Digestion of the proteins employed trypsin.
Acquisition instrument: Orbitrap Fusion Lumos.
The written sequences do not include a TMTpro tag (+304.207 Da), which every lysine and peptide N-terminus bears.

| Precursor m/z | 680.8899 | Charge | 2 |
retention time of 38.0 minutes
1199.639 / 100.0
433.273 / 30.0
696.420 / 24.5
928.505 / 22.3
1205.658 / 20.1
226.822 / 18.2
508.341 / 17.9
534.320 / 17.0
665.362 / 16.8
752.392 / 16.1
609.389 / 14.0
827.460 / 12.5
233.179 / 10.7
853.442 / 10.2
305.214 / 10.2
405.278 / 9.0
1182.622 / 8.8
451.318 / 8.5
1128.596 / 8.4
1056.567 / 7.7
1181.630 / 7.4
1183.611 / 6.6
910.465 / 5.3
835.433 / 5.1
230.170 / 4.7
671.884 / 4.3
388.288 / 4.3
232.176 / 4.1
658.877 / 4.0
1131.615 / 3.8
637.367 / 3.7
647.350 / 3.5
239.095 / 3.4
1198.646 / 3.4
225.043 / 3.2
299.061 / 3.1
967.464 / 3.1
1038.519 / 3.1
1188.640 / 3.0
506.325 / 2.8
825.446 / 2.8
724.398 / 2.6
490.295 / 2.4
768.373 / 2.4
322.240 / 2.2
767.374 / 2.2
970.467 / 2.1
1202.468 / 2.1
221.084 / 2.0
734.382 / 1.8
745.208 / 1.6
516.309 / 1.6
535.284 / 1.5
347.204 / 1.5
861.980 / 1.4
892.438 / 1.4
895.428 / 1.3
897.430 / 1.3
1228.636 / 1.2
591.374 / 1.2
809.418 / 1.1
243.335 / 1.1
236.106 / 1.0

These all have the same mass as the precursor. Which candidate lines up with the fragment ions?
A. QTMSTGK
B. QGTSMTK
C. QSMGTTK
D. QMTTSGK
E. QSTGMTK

(A)
Matched b and y ions: 12 for A, 6 for B, 5 for C, 8 for D and 5 for E.

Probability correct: 0.99
Fragment ions: tag ion = 305.214, a1 = 405.278, b1 = 433.273, y1 = 451.318, a2 = 506.325, y2 = 508.341, b2-H2O = 516.309, b2 = 534.320, y3-H2O = 591.374, y3 = 609.389, a3 = 637.367, b3-H2O = 647.350, b3 = 665.362, prec-H2O++ = 671.884, y4 = 696.420, a4 = 724.398, b4-H2O = 734.382, b4 = 752.392, a5 = 825.446, y5 = 827.460, b5-H2O = 835.433, b5 = 853.442, b6 = 910.465, y6 = 928.505